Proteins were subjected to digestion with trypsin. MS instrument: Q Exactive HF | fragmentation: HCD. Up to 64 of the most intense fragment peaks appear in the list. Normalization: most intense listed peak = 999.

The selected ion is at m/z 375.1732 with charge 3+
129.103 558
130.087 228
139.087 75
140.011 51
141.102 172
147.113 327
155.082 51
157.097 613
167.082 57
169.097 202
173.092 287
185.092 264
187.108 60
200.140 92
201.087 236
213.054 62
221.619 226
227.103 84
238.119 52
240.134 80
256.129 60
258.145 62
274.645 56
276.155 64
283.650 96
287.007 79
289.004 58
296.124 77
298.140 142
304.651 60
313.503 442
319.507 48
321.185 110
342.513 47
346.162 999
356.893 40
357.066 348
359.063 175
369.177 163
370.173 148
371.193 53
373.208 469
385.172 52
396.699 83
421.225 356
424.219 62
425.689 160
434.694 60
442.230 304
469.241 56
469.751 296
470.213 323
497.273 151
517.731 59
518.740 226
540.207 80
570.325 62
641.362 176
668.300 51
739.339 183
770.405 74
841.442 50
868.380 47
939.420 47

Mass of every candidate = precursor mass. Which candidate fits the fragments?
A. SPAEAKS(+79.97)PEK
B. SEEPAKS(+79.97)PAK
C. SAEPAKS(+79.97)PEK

(A)
The b and y ions that match come to 16 for A, 2 for B and 10 for C.

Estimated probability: 99%
Interpreted peaks: 129.10 [y1-H2O], 130.09 [y1-NH3], 141.10 [PA-CO internal], 147.11 [y1], 157.10 [a2], 167.08 [b2-H2O], 169.10 [PA internal], 173.09 [AE-CO internal], 185.09 [b2], 187.11 [y3²⁺], 200.14 [AK internal], 201.09 [AE internal], 221.62 [y4-H3PO4²⁺], 227.10 [PE internal], 238.12 [b3-H2O], 256.13 [b3], 258.15 [y2-H2O], 276.16 [y2], 283.65 [b6-H2O²⁺], 298.14 [PAE internal], 321.19 [y6-H3PO4²⁺], 342.51 [prec-H3PO4³⁺], 346.16 [y9³⁺], 369.18 [PAEA internal], 370.17 [y6²⁺], 373.21 [y3], 385.17 [b4], 421.23 [y8-H3PO4²⁺], 425.69 [y7-H2O²⁺], 434.69 [y7²⁺], 442.23 [y4-H3PO4], 469.75 [y9-H3PO4²⁺], 470.21 [y8²⁺], 497.27 [PAEAK internal], 518.74 [y9²⁺], 540.21 [y4], 570.33 [y5-H3PO4], 641.36 [y6-H3PO4], 668.30 [y5], 739.34 [y6], 770.41 [y7-H3PO4], 841.44 [y8-H3PO4], 868.38 [y7], 939.42 [y8]